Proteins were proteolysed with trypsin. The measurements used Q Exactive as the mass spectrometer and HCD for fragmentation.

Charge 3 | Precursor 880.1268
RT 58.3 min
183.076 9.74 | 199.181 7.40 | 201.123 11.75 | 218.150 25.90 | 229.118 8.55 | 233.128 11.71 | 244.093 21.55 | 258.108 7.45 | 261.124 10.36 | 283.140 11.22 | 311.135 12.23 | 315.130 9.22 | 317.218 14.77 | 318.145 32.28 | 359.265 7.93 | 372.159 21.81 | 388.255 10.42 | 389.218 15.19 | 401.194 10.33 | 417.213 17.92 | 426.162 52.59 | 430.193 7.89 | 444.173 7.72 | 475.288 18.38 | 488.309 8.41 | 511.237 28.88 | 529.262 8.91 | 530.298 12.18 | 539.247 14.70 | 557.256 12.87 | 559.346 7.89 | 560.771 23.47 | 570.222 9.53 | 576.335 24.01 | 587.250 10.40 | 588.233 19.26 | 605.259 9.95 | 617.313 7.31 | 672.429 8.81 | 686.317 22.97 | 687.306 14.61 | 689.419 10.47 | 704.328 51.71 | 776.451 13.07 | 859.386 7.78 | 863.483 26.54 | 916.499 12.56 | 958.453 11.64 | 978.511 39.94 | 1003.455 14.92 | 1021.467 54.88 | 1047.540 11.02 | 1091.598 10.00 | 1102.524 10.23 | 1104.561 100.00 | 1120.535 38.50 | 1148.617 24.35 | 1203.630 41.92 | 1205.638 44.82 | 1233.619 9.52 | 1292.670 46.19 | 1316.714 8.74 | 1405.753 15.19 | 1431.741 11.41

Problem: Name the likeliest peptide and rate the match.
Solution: QLM(+15.99)TDVPYGVLLSGGLDSSITSAVAK
Confidence in the match: 99%

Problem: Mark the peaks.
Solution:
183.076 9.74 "unassigned" | 199.181 7.40 "unassigned" | 201.123 11.75 "y2-NH3" | 218.150 25.90 "y2" | 229.118 8.55 "int(LD)" | 233.128 11.71 "int(PY-CO)" | 244.093 21.55 "unassigned" | 258.108 7.45 "unassigned" | 261.124 10.36 "int(PY)" | 283.140 11.22 "unassigned" | 311.135 12.23 "unassigned" | 315.130 9.22 "unassigned" | 317.218 14.77 "y3" | 318.145 32.28 "int(PYG)" | 359.265 7.93 "unassigned" | 372.159 21.81 "b3-NH3" | 388.255 10.42 "y4" | 389.218 15.19 "unassigned" | 401.194 10.33 "unassigned" | 417.213 17.92 "int(VPYG)" | 426.162 52.59 "unassigned" | 430.193 7.89 "unassigned" | 444.173 7.72 "unassigned" | 475.288 18.38 "y5" | 488.309 8.41 "unassigned" | 511.237 28.88 "unassigned" | 529.262 8.91 "unassigned" | 530.298 12.18 "int(PYGVL)" | 539.247 14.70 "unassigned" | 557.256 12.87 "unassigned" | 559.346 7.89 "unassigned" | 560.771 23.47 "unassigned" | 570.222 9.53 "unassigned" | 576.335 24.01 "y6" | 587.250 10.40 "b5-H2O" | 588.233 19.26 "b5-NH3" | 605.259 9.95 "b5" | 617.313 7.31 "unassigned" | 672.429 8.81 "unassigned" | 686.317 22.97 "b6-H2O" | 687.306 14.61 "b6-NH3" | 689.419 10.47 "y7" | 704.328 51.71 "b6" | 776.451 13.07 "y8" | 859.386 7.78 "unassigned" | 863.483 26.54 "y9" | 916.499 12.56 "unassigned" | 958.453 11.64 "unassigned" | 978.511 39.94 "y10" | 1003.455 14.92 "b9-H2O" | 1021.467 54.88 "b9" | 1047.540 11.02 "unassigned" | 1091.598 10.00 "y11" | 1102.524 10.23 "b10-H2O" | 1104.561 100.00 "unassigned" | 1120.535 38.50 "b10" | 1148.617 24.35 "y12" | 1203.630 41.92 "unassigned" | 1205.638 44.82 "y13" | 1233.619 9.52 "b11" | 1292.670 46.19 "y14" | 1316.714 8.74 "unassigned" | 1405.753 15.19 "y15" | 1431.741 11.41 "unassigned"
Probably co-isolated: EAGADLVGMEDLAELVK [z=2] - 258.11 is b3, 359.27 is y3, 444.17 is b5, 488.31 is y4, 557.26 is b6, 559.35 is y5, 672.43 is y6, 916.50 is y8, 1047.54 is y9, 1104.56 is y10, 1203.63 is y11, 1316.71 is y12, 1431.74 is y13